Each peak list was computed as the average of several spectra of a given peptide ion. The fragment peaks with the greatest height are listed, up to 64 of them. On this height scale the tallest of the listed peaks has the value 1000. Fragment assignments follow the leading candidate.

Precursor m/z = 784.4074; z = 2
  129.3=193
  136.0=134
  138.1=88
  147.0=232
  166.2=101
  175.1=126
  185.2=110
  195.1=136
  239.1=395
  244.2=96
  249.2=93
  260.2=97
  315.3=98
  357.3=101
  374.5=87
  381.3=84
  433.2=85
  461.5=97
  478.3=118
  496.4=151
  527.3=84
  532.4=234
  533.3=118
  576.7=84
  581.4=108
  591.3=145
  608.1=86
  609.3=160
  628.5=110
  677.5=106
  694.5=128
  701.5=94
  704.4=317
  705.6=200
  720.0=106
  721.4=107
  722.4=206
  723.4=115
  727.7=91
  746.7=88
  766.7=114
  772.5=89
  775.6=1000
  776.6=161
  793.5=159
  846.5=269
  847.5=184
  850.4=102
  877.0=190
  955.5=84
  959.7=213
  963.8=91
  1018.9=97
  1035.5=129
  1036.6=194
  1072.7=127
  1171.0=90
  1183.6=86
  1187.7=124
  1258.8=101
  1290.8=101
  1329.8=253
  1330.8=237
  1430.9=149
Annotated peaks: 260.2: y2; 532.4: y5; 704.4: y7; 846.5: y9; 959.7: y10; 1072.7: y11; 1187.7: y12; 1258.8: y13; 1329.8: y14; 1430.9: y15; 239.1: b2; 381.3: b4; 496.4: b5; 609.3: b6; 722.4: b7; 793.5: b8; 1036.6: b11; 478.3: b5-H2O; 591.3: b6-H2O; 581.4: a6; 694.5: a7; 461.5: y4 or b10++; 775.6: parent-H2O++; 723.4: b7 M+1; 847.5: y9 M+1; 1330.8: y14 M+1
ID: HTAADLLAAGDASNLK (0.99)
Elemental formula: C66H110N20O24
Matched intensity: 56%

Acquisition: Sampled organism(s): Zea mays. Fragmentation was carried out by HCD. Expect fragment mass errors of up to 0.5 m/z.